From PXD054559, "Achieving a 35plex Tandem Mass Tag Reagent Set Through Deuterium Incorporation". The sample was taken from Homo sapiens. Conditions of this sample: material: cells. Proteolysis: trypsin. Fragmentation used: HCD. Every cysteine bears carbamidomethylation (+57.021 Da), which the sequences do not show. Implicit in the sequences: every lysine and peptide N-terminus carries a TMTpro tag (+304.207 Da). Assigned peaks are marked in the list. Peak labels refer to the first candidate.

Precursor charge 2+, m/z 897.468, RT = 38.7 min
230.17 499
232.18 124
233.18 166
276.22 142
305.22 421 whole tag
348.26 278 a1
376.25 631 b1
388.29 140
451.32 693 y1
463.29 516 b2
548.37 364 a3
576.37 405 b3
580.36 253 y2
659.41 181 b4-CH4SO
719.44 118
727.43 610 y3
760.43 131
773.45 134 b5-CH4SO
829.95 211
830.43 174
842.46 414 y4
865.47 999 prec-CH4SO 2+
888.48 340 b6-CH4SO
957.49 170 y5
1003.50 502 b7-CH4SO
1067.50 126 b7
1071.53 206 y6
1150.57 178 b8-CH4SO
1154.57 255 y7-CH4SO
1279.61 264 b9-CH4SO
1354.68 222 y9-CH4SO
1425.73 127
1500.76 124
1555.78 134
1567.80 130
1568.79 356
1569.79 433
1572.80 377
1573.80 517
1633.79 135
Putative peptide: ASLM(+15.99)NDDFEK
Match confidence: 0.99
Backbone bonds with an ion: 9 of 9 | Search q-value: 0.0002 | Neutral mass: 1792.921 Da